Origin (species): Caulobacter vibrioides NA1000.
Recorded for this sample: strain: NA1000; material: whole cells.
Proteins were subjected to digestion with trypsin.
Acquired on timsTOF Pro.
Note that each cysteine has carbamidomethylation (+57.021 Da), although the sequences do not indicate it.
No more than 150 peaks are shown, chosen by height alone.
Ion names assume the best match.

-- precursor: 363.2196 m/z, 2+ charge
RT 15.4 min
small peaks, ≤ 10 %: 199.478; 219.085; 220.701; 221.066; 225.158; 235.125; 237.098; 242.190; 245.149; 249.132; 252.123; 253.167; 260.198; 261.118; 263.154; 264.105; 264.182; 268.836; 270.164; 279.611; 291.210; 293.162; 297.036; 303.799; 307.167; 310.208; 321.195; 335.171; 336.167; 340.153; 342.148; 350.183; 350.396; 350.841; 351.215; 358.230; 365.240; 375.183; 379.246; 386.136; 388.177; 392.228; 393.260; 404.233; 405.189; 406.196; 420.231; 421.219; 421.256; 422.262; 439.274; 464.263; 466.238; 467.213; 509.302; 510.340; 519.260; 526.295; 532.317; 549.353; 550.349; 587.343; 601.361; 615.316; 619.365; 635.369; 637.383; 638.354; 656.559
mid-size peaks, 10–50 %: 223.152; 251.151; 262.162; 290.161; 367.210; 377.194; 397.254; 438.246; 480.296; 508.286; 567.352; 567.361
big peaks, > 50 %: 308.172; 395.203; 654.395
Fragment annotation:
260.20	y2 +IK
397.25	y3 +H
510.34	y4 +L
567.36	y5 +G
654.40	y6 +S
466.24	b5
290.16	b6++ +I
379.25	y3-H2O
438.25	a5
308.17	internal GLH
395.20	internal SGLH
421.26	internal GLHI
422.26	internal GLHI 13C
Best hit: ASGLHIK
P(correct): 0.99
Formula: C32H56N10O9 | Calculated mass: 724.4232 Da | Mass error: +2.0 ppm | Matched intensity: 47% | Cleavages seen: 6 of 6 | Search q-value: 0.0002 | Taxon: Caulobacter vibrioides | Measured neutral mass: 724.425 Da | Order not fixed by the main ion series: none